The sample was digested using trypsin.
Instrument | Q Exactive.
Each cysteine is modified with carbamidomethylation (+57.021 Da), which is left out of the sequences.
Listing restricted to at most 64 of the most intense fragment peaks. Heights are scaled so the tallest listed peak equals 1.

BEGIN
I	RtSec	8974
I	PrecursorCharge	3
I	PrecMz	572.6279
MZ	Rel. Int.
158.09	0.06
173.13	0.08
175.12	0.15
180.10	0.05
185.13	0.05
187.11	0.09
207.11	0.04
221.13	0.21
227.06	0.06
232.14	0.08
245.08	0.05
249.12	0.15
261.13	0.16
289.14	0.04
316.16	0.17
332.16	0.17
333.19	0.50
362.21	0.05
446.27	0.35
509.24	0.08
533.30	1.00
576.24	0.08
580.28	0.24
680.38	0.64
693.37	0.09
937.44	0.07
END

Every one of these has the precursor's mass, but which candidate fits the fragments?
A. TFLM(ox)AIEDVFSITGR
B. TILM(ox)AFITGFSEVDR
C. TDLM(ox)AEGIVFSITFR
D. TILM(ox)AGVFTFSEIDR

Pick A, TFLM(ox)AIEDVFSITGR.

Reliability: firm
Fragment matches:
* 175.12 = y1
* 232.14 = y2
* 333.19 = y3
* 446.27 = y4
* 533.30 = y5
* 680.38 = y6
* 249.12 = b2
* 362.21 = b3
* 509.24 = b4
* 580.28 = b5
* 693.37 = b6
* 937.44 = b8
* 158.09 = y1-17
* 316.16 = y3-17
* 221.13 = a2
* 185.13 = AI internal
* 227.06 = ED-18 internal
* 245.08 = ED internal
* 261.13 = LM(ox) internal
* 332.16 = LM(ox)A internal